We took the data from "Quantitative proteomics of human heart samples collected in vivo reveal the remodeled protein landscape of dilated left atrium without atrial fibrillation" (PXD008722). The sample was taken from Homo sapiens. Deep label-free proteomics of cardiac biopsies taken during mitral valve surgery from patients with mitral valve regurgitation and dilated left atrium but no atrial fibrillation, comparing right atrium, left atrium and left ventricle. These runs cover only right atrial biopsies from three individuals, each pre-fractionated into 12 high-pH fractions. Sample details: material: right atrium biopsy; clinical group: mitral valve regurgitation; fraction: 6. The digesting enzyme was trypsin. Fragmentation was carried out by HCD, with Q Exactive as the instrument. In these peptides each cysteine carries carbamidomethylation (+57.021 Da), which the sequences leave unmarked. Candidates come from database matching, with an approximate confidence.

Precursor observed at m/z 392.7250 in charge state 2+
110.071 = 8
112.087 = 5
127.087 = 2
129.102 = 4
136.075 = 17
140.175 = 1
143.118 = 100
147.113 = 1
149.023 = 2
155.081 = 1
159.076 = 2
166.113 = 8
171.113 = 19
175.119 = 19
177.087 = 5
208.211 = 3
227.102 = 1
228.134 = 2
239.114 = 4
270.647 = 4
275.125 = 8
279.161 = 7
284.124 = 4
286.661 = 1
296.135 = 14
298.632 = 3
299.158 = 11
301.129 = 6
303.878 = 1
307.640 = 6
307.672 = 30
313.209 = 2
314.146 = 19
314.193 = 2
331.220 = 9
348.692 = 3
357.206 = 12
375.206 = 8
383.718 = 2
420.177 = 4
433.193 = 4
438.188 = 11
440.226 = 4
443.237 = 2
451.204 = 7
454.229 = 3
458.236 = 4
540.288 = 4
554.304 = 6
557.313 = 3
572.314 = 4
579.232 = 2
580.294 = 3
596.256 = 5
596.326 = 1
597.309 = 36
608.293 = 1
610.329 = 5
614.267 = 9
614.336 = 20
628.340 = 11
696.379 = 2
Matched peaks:
175.119: y1
331.220: y2
557.313: y4
279.161: y4^2
614.336: y5
307.672: y5^2
357.206: y6^2
171.113: b2
228.134: b3
454.229: b5
610.329: b6
313.209: y2-H2O
314.193: y2-NH3
443.237: y3-NH3
540.288: y4-NH3
270.647: y4-NH3^2
596.326: y5-H2O
597.309: y5-NH3
299.158: y5-NH3^2
696.379: y6-NH3
348.692: y6-NH3^2
143.118: a2
383.718: p-H2O^2
127.087: internal GP-CO
155.081: internal GP
227.102: internal PE
284.124: internal GPE
440.226: internal GPER
112.087: imm R-NH3
Interpretation: AVGPERR (confidence 99%)
Formula: C32H57N13O10 | Source protein: 60 kDa lysophospholipase (ASPG, Q86U10) | Protein's organism: Homo sapiens | Precursor neutral mass: 783.435 Da | Order not shown by the fragments: P4-E5